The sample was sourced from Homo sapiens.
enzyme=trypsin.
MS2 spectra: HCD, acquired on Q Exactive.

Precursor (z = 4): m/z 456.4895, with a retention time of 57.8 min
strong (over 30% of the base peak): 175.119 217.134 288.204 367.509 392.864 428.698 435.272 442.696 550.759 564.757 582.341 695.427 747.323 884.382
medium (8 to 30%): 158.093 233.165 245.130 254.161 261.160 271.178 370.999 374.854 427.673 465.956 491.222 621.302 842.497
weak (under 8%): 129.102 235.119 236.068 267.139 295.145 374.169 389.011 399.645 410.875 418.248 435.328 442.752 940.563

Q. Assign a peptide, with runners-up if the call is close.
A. PRFC[Carbamidomethyl]ADHPFLFFIR - 0.99

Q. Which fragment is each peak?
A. [(175.12, "y1"), (288.20, "y2"), (435.27, "y3"), (582.34, "y4"), (695.43, "y5"), (842.50, "y6"), (254.16, "b2"), (747.32, "b6"), (374.17, "b6^2"), (884.38, "b7"), (442.70, "b7^2"), (491.22, "b8^2"), (564.76, "b9^2"), (621.30, "b10^2"), (158.09, "y1-NH3"), (271.18, "y2-NH3"), (418.25, "y3-NH3"), (217.13, "int(PF-CO)"), (233.17, "int(FL-CO)"), (235.12, "int(HP)"), (245.13, "int(PF)"), (261.16, "int(FL)"), (295.15, "int(FF)")]

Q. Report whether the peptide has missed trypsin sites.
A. Number missed: 1, directly after R2.

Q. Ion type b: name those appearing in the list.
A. b2, b6, b7, b8, b9 and b10.

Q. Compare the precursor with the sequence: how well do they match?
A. Computed m/z 456.4857, giving +8.3 ppm error.

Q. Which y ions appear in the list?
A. y1, y2, y3, y4, y5 and y6.